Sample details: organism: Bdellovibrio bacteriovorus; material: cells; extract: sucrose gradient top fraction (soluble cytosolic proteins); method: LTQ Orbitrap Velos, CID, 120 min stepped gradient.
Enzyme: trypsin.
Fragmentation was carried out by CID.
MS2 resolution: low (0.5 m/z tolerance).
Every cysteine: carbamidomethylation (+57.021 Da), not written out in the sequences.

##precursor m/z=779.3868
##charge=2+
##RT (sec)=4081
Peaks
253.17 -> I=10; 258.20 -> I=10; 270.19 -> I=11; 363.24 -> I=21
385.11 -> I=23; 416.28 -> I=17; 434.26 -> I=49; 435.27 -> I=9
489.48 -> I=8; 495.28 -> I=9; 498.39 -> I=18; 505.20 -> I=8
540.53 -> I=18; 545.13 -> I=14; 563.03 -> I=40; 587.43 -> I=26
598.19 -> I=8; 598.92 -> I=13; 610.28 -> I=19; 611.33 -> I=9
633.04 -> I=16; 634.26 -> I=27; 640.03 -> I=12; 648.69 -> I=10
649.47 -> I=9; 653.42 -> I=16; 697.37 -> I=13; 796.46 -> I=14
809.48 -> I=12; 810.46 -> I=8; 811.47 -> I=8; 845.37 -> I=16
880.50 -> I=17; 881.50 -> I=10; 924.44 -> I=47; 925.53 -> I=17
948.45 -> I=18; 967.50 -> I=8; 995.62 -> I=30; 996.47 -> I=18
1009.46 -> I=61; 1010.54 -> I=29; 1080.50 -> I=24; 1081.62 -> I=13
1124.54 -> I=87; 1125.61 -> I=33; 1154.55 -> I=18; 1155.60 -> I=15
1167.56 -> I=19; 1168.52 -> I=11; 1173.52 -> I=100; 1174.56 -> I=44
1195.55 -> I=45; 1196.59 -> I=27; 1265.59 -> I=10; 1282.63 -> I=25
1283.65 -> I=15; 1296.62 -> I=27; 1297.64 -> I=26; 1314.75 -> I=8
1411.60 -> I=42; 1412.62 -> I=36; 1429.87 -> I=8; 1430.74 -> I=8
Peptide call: DLRPQWQAEASEK (confident, 99%)
Modifications: none
Formula: C67H104N20O23
Precursor mass error: +0.5 ppm
Explained intensity: 60%
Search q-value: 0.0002
From protein: DNA 3'-5' helicase (Bd3139, Q6MIL6)
Stretches of unproven order: D1-R3, P4-Q5
Identified fragments: 1173.52 [y10]; 1124.54 [b9]; 434.26 [y4]; 924.44 [b7]; 1195.55 [b10]; 1174.56 [y10 M+1]; 1411.60 [b12]; 1412.62 [b12 M+1]; 1125.61 [b9 M+1]; 995.62 [b8]; 1196.59 [b10 M+1]; 634.26 [y6]; 587.43 [y10(2+)]; 1282.63 [b11]; 385.11 [b3]; 363.24 [y3]; 1167.56 [a10]; 610.28 [b5]; 948.45 [y8]; 498.39 [b8(2+)]; 996.47 [b8 M+1]; 925.53 [b7 M+1]; 1283.65 [b11 M+1]; 796.46 [b6]; 1265.59 [b11-NH3]; 435.27 [y4 M+1]; 611.33 [b5 M+1]; 967.50 [a8]; 489.48 [b8-H2O(2+)]